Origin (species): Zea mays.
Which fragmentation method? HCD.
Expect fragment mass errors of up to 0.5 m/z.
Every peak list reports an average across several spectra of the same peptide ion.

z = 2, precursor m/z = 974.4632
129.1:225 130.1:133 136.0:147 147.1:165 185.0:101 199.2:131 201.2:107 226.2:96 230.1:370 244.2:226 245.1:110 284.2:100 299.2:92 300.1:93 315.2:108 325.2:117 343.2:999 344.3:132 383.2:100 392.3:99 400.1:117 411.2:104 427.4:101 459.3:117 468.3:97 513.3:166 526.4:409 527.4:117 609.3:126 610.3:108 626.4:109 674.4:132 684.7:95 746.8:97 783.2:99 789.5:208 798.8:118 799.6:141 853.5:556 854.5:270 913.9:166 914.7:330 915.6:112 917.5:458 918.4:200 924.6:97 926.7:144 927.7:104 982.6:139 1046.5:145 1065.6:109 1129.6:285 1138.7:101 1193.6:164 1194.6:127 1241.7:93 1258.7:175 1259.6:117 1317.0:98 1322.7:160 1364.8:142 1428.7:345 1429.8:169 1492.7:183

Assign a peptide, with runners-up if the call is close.
NDLIGLEFEPM[Oxidation]M[Oxidation]PGQPK (confidence 99%)

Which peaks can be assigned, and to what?
147.1 y1 +K | 244.2 y2 +P | 526.4 y5 +PGQ | 917.5 y8 +PM[Oxidation]M[Oxidation] | 459.3 y8^2+ | 1046.5 y9 +E | 1193.6 y10 +F | 1322.7 y11 +E | 1492.7 y13 +GL | 746.8 y13^2+ | 230.1 b2 +ND | 343.2 b3 +L | 513.3 b5 +IG | 626.4 b6 +L | 129.1 y1-H2O | 226.2 y2-H2O | 411.2 y4-H2O | 325.2 b3-H2O | 609.3 b6-NH3 | 1258.7 b11-NH3 | 315.2 a3 | 527.4 y5 isotope | 918.4 y8 isotope | 1194.6 y10 isotope | 1259.6 b11-NH3 isotope

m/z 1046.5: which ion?
m/z 1046.5 is labelled y9, which refers to the last 9 residues (EPMMPGQPK), charge 1+.

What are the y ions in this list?
y1, y2, y5, y8, y9, y10, y11 and y13.

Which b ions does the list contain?
b2, b3, b5 and b6.